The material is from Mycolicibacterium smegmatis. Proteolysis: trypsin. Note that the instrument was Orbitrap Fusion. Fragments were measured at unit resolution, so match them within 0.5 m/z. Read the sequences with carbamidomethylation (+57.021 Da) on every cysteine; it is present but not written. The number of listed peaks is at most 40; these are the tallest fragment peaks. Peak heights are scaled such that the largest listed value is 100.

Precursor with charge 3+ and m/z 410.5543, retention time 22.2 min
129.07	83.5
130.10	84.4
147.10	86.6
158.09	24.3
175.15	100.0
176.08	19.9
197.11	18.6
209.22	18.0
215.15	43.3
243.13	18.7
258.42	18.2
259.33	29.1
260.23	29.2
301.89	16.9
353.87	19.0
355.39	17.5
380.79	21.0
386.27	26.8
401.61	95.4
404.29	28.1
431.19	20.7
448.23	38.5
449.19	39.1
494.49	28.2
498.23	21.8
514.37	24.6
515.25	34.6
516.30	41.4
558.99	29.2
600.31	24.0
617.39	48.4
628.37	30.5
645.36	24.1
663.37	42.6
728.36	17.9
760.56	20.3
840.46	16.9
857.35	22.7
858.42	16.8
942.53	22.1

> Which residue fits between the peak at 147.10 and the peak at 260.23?
The spacing of 113.13 matches leucine or isoleucine (L/I), whose residue mass is 113.08.

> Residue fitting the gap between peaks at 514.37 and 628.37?
The match is asparagine (N): gap 114.00, residue mass 114.04.

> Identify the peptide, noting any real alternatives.
LEDRNPTGSIK - 99%

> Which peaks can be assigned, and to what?
129.07 (y1-H2O) | 147.10 (y1) | 215.15 (a2) | 243.13 (b2) | 260.23 (y2) | 301.89 (y6++) | 386.27 (y4-H2O) | 404.29 (y4) | 494.49 (y9++) | 514.37 (b4) | 558.99 (y10++) | 628.37 (b5)

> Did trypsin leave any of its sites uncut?
Yes, 1; the enzyme did not cut after R4.

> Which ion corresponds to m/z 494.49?
The peak at m/z 494.49 is assigned to y9++, which represents the last 9 residues (DRNPTGSIK), charge 2+.

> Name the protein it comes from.
O-phosphoserine sulfhydrylase (cysM, A0R1X2), residues 41 to 51.